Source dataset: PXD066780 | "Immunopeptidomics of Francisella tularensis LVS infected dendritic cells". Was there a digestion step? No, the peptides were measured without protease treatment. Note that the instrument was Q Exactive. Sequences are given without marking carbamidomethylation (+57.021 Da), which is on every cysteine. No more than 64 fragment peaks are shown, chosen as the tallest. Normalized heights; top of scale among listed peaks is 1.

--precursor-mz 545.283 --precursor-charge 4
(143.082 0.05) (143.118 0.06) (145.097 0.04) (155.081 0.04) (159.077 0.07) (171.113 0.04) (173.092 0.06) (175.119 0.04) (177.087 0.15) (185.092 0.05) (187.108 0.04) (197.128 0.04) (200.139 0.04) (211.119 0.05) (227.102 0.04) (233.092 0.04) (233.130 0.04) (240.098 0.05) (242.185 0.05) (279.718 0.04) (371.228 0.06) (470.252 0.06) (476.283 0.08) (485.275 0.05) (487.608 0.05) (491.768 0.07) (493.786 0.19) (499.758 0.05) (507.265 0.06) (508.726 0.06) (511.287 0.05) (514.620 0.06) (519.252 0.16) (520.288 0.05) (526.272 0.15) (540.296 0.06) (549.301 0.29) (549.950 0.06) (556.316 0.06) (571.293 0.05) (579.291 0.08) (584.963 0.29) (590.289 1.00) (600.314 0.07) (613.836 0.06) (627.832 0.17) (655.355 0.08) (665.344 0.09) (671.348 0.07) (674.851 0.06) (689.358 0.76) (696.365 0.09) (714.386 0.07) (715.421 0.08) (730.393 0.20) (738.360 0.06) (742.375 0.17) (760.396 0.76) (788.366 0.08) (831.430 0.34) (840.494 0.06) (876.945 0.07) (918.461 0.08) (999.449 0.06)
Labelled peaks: y2 = 177.09, y5 = 519.25, y6 = 590.29, y7 = 689.36, y8 = 760.40, y9 = 831.43, y10 = 918.46, b2 = 242.19, b3 = 371.23, b8 = 840.49, b9++ = 485.28, b10++ = 549.30, y2-H2O = 159.08, y7-H2O = 671.35, b10-H2O++ = 540.30, b12-H2O++ = 665.34, AA internal = 143.08, AV-CO internal = 143.12, AV internal = 171.11, KA internal = 200.14
Best candidate: IKEKAAAQEQYSAAVARGESA, very high
Mods: none
Calculated monoisotopic mass: 2177.1077 Da
Backbone bonds with an ion: 12 of 20
Measured neutral mass: 2177.103 Da
Residues the ladder does not order: I1-K2, K4-Q8, R17-E19, S20-A21